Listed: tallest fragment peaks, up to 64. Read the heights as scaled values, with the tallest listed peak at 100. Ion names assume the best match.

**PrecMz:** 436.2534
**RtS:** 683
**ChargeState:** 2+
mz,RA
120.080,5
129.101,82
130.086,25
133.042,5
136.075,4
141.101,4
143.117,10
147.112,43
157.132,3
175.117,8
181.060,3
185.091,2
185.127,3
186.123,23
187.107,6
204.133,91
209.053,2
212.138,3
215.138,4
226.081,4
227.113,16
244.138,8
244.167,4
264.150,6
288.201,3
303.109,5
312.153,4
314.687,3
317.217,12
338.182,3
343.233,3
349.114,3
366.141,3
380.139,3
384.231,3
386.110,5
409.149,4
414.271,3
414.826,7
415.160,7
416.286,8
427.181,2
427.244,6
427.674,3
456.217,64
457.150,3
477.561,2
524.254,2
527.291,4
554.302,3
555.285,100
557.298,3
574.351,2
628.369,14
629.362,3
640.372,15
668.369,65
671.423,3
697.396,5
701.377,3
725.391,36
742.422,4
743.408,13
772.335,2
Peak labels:
147.112,y1 +K
204.133,y2 +G
317.217,y3 +I
416.286,y4 +V
628.369,y6 +PD
314.687,y6++
244.138,b2 +SR
456.217,b4 +PD
555.285,b5 +V
668.369,b6 +I
725.391,b7 +G
129.101,y1-H2O
130.086,y1-NH3
186.123,y2-H2O
187.107,y2-NH3
227.113,b2-NH3
527.291,a5
640.372,a6
697.396,a7
427.244,precursor-H2O++
312.153,int. PDV
Suggested sequence: SRPDVIGK (firm, 99%)
Elemental formula: C37H66N12O12
Precursor mass error: -0.1 ppm
Bonds covered: 5 of 7
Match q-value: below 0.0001
Protein's organism: Caenorhabditis elegans
Residues whose order the peaks leave open: S1-R2, P3-D4

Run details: The material is from Caenorhabditis elegans. Proteolytic enzyme: trypsin. Precursors were fragmented using HCD; instrument: Orbitrap Exploris 480.